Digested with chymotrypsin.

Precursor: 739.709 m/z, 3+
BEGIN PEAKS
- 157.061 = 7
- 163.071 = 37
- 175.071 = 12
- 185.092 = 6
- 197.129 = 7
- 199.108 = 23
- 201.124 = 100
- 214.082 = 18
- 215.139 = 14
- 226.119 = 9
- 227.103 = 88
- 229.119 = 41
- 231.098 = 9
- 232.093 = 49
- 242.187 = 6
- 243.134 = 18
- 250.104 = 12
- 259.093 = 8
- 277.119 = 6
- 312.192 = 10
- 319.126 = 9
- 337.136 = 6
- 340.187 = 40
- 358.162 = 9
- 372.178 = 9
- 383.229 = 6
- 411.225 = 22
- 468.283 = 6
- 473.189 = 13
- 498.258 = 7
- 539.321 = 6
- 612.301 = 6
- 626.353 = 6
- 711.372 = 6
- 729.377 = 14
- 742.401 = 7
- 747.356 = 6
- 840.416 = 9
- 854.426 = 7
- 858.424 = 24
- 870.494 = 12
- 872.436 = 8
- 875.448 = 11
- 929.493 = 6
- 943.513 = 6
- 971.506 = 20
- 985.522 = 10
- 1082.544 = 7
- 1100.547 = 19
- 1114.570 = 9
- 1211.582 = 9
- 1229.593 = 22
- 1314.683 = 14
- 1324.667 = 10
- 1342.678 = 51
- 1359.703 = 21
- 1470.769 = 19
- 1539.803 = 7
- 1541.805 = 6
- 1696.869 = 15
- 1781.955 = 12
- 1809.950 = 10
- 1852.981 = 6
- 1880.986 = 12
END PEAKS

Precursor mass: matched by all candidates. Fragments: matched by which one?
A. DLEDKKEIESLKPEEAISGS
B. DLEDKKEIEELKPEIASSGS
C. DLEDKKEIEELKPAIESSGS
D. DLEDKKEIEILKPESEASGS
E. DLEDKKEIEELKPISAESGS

Choose B, DLEDKKEIEELKPEIASSGS.

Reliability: 99%
Peak identities: 157.061 [internal SS-H2O] | 163.071 [y2] | 175.071 [internal SS] | 199.108 [internal PE-CO] | 201.124 [a2] | 215.139 [internal LE-CO] | 227.103 [internal PE] | 229.119 [b2] | 231.098 [internal EE-CO] | 232.093 [y3-H2O] | 242.187 [internal LK] | 243.134 [internal LE] | 250.104 [y3] | 259.093 [internal EE] | 319.126 [y4-H2O] | 337.136 [y4] | 340.187 [internal PEI] | 358.162 [b3] | 372.178 [internal EIE] | 411.225 [internal PEIA] | 468.283 [internal ELKP] | 473.189 [b4] | 498.258 [internal PEIAS] | 711.372 [b6-H2O] | 729.377 [b6] | 747.356 [y8] | 840.416 [b7-H2O] | 858.424 [b7] | 875.448 [y9] | 943.513 [a8] | 971.506 [b8] | 1082.544 [b9-H2O] | 1100.547 [b9] | 1211.582 [b10-H2O] | 1229.593 [b10] | 1314.683 [a11] | 1324.667 [b11-H2O] | 1342.678 [b11] | 1359.703 [y13] | 1470.769 [b12] | 1696.869 [b14] | 1781.955 [a15] | 1809.950 [b15] | 1880.986 [b16]